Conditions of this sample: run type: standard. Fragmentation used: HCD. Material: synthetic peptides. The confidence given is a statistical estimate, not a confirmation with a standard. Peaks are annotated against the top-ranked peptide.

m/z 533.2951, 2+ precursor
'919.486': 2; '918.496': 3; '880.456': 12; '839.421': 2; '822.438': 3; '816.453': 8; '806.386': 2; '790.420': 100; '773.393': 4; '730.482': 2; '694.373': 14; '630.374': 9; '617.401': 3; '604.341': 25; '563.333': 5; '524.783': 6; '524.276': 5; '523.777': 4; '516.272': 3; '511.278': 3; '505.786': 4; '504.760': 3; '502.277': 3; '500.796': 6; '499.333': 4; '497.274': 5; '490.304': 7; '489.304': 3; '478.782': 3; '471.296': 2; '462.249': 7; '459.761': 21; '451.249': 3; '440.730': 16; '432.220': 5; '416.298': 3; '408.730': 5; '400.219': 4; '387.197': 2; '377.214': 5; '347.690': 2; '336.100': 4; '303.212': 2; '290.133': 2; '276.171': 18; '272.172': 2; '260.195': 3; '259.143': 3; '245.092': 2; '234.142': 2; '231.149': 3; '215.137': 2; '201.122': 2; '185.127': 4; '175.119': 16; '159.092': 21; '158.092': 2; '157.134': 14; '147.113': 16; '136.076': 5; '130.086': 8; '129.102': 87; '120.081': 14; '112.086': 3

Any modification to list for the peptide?
No.

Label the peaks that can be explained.
y1: 175.119
y3: 377.214
y5: 604.341
y7++: 459.761
b2: 276.171
b3: 462.249
b6: 790.420
y1-NH3: 158.092
y7-NH3++: 451.249
b2-NH3: 259.143
b6-NH3: 773.393
prec-NH3++: 524.783
int(LT): 215.137
immonium R-NH3: 112.086
immonium F: 120.081
immonium W: 159.092

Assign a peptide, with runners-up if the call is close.
FKWNLTTR
Assignment confidence: 99%

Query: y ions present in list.
y1, y3, y5 and y7.